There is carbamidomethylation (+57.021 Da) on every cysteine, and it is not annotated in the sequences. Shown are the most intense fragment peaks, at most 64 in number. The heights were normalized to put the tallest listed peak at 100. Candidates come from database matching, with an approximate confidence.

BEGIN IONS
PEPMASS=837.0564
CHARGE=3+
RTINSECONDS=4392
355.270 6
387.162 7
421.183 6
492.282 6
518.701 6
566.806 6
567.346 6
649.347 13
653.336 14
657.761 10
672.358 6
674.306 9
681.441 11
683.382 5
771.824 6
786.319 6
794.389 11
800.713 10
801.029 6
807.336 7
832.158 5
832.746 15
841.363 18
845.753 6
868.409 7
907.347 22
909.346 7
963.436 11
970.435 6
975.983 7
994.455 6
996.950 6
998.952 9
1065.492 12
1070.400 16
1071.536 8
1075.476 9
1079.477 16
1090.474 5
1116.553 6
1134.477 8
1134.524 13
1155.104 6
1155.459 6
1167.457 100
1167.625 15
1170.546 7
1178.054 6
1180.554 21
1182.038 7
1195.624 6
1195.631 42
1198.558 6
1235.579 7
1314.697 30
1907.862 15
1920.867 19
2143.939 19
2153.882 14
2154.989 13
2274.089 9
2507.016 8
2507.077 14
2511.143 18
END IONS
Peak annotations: y3 +NCK 421.183, y6 +CYY 907.347, y7 +Y 1070.400, y8 +P 1167.457, y9++ +F 657.761, y18++ 1134.477, y19++ +K 1198.558, b3 +LKI 355.270, b5 +PD 567.346, b11 1195.631, b19++ 1182.038, b16-H2O 1907.862, int(GTNN) 387.162
Top hit: LKIPDIGTNNEFPYCYYNCK
Conf.: 99%
Modifications: only the fixed ones
Chemical formula: C113H165N27O34S2
Calculated monoisotopic mass: 2508.1454 Da

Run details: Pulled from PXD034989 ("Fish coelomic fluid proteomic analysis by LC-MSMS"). Digestion was done with trypsin. Spectra from timsTOF Pro.